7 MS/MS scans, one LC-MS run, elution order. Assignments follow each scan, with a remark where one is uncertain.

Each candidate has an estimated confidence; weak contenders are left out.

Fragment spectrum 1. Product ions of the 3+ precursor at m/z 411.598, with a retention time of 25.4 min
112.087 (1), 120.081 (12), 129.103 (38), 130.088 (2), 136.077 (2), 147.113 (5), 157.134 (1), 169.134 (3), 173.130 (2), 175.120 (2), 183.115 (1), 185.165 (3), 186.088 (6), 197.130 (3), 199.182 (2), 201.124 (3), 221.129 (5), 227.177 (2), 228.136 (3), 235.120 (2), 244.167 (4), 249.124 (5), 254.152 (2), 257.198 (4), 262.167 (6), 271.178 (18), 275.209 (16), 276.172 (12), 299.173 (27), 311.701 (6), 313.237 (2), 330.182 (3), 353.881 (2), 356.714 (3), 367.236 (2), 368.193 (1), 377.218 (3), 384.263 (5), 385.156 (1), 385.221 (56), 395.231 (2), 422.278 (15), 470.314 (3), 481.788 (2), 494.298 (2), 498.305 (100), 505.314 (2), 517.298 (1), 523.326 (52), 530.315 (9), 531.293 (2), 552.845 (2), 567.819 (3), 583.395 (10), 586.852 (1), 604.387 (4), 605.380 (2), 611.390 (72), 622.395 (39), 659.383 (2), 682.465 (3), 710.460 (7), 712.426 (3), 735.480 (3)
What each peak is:
y1	147.11
y2	275.21
y3	422.28
y4	523.33
y4^2	262.17
y5	622.40
y5^2	311.70
y6	735.48
b3	385.22
b4	498.31
b5	611.39
b6	710.46
y1-18	129.10
y1-17	130.09
y2-18	257.20
y4-18	505.31
y5-18	604.39
b3-17	368.19
a4	470.31
a5	583.40
a6	682.47
internal VT-28	173.13
internal VT-18	183.12
internal LL-28	199.18
internal VT	201.12
internal TF-28	221.13
internal LL	227.18
internal TF	249.12
internal FK	276.17
internal TFK	377.22
imm(R-17)	112.09
imm(F)	120.08
Matches:
1. RIDLLVTFKK - 50%
2. RLDLLVTFKK - 50%
I/L variants: identical fragment masses.

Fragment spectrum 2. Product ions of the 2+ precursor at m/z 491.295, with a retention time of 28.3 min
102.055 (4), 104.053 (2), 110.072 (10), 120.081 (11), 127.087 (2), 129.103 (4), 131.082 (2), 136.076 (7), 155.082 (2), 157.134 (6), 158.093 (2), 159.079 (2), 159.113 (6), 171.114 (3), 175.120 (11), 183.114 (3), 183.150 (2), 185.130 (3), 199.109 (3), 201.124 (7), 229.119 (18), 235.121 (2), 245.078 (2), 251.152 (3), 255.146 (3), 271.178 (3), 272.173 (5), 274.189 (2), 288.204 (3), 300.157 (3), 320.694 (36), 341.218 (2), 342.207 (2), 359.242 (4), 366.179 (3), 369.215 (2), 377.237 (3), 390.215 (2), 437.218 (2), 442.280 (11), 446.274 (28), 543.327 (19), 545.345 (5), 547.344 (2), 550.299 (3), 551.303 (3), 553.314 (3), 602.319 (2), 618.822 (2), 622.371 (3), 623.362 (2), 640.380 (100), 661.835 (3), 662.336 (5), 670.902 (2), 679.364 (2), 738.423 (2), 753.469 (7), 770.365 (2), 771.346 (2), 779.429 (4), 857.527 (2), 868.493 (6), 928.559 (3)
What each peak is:
y1	175.12
y2	272.17
y4	442.28
y5	543.33
y6	640.38
y6^2	320.69
y7	753.47
y7^2	377.24
y8	868.49
b2	229.12
b3	342.21
y1-17	158.09
y2-17	255.15
y6-18	622.37
a2	201.12
internal TG-28	131.08
internal TG	159.08
internal GL	171.11
internal PT	199.11
internal IPTG	369.22
Matches:
1. LDIPTGLPR - 99%
Further peaks fit a co-eluting peptide: LADIHLQVEPHKDYELVSALR, 5+, precursor 490.07. Ions: b2 185.13, y2 288.20, b3 300.16, y3 359.24, y4 446.27, y5 545.35, b5 550.30

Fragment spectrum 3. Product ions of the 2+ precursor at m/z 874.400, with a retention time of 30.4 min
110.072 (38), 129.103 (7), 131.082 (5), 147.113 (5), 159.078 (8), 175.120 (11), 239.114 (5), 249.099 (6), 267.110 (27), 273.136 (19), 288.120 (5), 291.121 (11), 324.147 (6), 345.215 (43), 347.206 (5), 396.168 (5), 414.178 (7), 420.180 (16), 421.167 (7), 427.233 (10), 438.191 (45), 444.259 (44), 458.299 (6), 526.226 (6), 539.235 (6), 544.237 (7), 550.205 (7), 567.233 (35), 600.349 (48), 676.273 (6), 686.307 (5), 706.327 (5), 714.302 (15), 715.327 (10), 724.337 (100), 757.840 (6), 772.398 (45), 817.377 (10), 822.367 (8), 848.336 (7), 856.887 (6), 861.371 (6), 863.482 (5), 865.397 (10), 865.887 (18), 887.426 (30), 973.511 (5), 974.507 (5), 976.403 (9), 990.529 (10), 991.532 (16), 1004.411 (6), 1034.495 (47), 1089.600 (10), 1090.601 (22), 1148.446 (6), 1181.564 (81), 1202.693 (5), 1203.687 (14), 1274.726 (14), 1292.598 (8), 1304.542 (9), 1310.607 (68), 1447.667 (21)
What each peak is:
y1	175.12
y3	347.21
y4	444.26
y6	600.35
y8	772.40
y9	887.43
y10	1034.50
y11	1181.56
y12	1310.61
y13	1447.67
y13^2	724.34
y14^2	817.38
b3	438.19
b4	567.23
b5	714.30
b6	861.37
b7	976.40
b9	1148.45
b11	1304.54
y4-17	427.23
y12-18	1292.60
y13-18^2	715.33
b3-18	420.18
b3-17	421.17
b4-17	550.21
a2	273.14
a4	539.24
a5	686.31
precursor-18^2	865.40
precursor-17^2	865.89
internal HE-28	239.11
internal HE-18	249.10
internal HE	267.11
internal WH	324.15
internal HEF-18	396.17
internal HEF	414.18
imm(H)	110.07
Matches:
1. NWHEFFDGDGVPTAR - 99%
Further peaks fit a co-eluting peptide: SAEGQALVQEAGFIPTK, 2+, precursor 873.46. Ions: y1 147.11, b2 159.08, b3 288.12, y3 345.22, y4 458.30, b6 544.24, y9 990.53, y10 1089.60

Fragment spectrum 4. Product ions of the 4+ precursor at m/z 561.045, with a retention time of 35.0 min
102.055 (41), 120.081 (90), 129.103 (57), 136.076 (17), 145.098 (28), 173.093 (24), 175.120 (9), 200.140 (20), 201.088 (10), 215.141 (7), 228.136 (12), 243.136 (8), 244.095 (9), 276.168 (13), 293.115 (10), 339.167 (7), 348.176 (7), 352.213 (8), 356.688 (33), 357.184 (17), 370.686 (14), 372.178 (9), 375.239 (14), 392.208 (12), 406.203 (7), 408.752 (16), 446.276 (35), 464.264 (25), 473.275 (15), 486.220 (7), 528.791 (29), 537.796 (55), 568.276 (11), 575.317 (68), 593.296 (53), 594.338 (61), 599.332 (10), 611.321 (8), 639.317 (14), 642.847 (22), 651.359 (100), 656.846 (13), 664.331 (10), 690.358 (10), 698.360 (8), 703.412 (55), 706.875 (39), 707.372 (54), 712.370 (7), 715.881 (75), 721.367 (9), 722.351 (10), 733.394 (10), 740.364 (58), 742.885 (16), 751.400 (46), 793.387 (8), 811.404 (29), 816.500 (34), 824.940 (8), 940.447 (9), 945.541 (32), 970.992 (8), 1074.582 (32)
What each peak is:
y1	175.12
y2	276.17
y3	375.24
y4	446.28
y5	575.32
y6	703.41
y6^2	352.21
y7	816.50
y7^2	408.75
y8	945.54
y8^2	473.28
y9	1074.58
y9^2	537.80
y10^2	594.34
y11^2	651.36
y12^2	715.88
y13^2	751.40
y14^2	824.94
y16^2	970.99
y17^3	690.36
b2	173.09
b5	593.30
b6	740.36
b6^2	370.69
b7	811.40
b7^2	406.20
b8	940.45
y8-18^2	464.26
y9-18^2	528.79
y11-17^2	642.85
y12-18^2	706.88
y12-17^2	707.37
y13-17^2	742.89
b6-18	722.35
b7-18	793.39
a2	145.10
a6	712.37
internal AK	200.14
internal AE	201.09
internal LE-28	215.14
internal NL	228.14
internal LE	243.14
internal EN	244.10
internal YE	293.12
internal LEE	372.18
internal ENLE	486.22
internal KYEF	568.28
imm(E)	102.06
imm(F)	120.08
imm(Y)	136.08
Matches:
1. TAKYEFAENLEELKEAVTR - 99%

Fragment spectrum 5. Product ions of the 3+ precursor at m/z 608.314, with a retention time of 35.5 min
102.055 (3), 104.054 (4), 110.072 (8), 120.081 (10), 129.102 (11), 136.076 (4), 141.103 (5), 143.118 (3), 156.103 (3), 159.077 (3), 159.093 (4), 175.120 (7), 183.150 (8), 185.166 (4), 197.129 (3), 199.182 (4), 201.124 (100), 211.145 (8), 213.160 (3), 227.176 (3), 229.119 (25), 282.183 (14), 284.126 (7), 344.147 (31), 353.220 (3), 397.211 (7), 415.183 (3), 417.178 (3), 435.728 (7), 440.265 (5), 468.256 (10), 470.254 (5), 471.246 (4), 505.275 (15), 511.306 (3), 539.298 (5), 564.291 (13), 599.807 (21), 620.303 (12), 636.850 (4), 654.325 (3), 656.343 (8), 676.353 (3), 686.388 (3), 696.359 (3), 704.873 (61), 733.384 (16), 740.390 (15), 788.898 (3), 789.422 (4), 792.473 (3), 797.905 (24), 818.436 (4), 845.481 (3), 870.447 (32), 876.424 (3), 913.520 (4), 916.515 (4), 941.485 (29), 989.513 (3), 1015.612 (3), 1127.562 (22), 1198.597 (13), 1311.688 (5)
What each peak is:
y1	175.12
y5	505.28
y6	620.30
y7	733.38
y8	870.45
y8^2	435.73
y9	941.49
y9^2	471.25
y10	1127.56
y10^2	564.29
y11	1198.60
y11^2	599.81
y12	1311.69
y12^2	656.34
y13^2	704.87
y14^2	740.39
y15^2	797.91
b2	229.12
b3	344.15
b4	415.18
b7	696.36
y15-18^2	788.90
a2	201.12
internal PL-28	183.15
internal PL	211.15
internal APL	282.18
internal DAP	284.13
internal APLA	353.22
internal IDAP	397.21
internal PLAWA	539.30
imm(H)	110.07
imm(W)	159.09
Matches:
1. DIDAPLAWAHLDSGVSR - 99%

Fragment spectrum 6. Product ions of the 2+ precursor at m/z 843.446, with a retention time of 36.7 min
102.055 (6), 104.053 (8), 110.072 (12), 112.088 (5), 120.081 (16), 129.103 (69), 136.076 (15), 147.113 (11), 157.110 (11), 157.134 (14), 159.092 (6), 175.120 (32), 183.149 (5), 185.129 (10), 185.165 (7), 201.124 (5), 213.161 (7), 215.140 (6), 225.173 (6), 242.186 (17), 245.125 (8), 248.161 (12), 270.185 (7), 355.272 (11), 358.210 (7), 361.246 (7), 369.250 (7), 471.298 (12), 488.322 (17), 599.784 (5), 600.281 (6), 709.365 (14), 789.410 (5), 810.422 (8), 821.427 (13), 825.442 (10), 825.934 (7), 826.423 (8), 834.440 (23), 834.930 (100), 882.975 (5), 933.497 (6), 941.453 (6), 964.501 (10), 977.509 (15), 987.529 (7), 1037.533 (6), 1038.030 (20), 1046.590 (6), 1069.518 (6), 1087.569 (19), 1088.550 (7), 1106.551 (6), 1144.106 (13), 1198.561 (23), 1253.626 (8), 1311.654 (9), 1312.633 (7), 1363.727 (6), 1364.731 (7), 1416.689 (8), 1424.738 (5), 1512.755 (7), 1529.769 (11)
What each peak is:
y1	175.12
y4	488.32
y8	977.51
y9	1106.55
y10	1253.63
y11	1416.69
y12	1529.77
b5	709.37
b6	810.42
b7	941.45
b8	1069.52
b9	1198.56
b9^2	599.78
b10	1311.65
b11	1424.74
y1-18	157.11
y2-17	245.13
y3-17	358.21
y4-17	471.30
y9-18	1088.55
y12-17	1512.76
precursor-18^2	834.44
precursor-17^2	834.93
internal LS	201.12
imm(E)	102.06
imm(M)	104.05
imm(R-17)	112.09
imm(F)	120.08
imm(Y)	136.08
b9^2 iso1	600.28
Matches:
1. RLYFETMQEILSR - 99%

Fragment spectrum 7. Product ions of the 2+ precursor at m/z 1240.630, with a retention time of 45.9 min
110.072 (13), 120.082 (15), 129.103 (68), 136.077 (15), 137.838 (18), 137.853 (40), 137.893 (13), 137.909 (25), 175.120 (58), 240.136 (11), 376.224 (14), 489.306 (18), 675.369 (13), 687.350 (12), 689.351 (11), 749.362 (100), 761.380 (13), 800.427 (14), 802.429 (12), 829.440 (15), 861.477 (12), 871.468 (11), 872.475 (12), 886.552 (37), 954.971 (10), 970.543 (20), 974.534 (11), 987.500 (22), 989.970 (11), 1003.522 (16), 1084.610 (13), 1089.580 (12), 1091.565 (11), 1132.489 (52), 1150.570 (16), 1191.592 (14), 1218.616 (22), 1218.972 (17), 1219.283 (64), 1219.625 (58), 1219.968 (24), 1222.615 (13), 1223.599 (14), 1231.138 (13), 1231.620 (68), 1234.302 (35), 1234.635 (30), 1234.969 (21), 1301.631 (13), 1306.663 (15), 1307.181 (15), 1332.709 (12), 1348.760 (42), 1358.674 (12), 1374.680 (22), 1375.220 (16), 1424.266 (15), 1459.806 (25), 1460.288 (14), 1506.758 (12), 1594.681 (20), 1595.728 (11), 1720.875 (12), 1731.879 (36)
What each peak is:
y1	175.12
y8	886.55
y12	1348.76
y15	1731.88
b6	749.36
b9	1132.49
b13	1594.68
b17^2	989.97
precursor-18^2	1231.62
imm(H)	110.07
imm(Y)	136.08
Matches:
1. RVYTNDHMDYIADTVIAVLDR - 90%

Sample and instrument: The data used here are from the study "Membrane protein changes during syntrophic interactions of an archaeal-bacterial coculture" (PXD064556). Species in the dataset: Nitratidesulfovibrio vulgaris str. Hildenborough and Methanococcus maripaludis S2. Sample details: material: whole cells; medium: CCMA medium, anaerobic, 37 °C; time: stationary phase. The protein sample was treated with trypsin for digestion. MS/MS on Orbitrap Exploris 480, fragmentation by HCD.